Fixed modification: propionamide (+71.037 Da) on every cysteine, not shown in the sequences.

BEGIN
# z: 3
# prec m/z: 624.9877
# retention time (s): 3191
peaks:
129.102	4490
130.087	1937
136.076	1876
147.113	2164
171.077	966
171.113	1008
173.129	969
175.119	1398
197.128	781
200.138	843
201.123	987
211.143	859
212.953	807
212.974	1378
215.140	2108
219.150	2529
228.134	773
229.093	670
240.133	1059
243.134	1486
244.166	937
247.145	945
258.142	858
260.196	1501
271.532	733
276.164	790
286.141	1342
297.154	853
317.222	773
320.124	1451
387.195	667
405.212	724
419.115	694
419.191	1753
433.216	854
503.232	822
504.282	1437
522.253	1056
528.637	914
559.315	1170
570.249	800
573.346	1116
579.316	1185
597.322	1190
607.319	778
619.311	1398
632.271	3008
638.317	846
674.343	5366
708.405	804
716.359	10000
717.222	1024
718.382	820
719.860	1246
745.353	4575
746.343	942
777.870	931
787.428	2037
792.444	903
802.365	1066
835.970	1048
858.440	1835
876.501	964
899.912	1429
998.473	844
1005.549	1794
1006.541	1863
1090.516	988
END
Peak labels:
y1 +K 147.113
y2 +I 260.196
y3 +G 317.222
y5 +NQ 559.315
y6 +D 674.343
y7 +I 787.428
b5 503.232
b6 +E 632.271
b7 +I 745.353
b8 +L 858.440
y1-H2O 129.102
y1-NH3 130.087
y9-NH3 998.473
parent-NH3+++ 619.311
Proposed sequence: KGGEMEILNNIDNQGIK
Est. probability: 99%
PTMs: none | Calculated mass: 1871.9411 Da | Share of listed intensity explained: 32% | Backbone bonds with an ion: 10 of 16 | Taxon: Bos taurus | Order not shown by the fragments: K1-M5, N13-Q14

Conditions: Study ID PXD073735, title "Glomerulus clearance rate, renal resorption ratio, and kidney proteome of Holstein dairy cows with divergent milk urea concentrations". This sample is of Bos taurus origin. Sample details: strain: German Holstein; material: kidney cortex and medulla; medium: total mixed ration, 15% crude protein. The protein sample was treated with trypsin for digestion. MS/MS acquired on Q Exactive HF.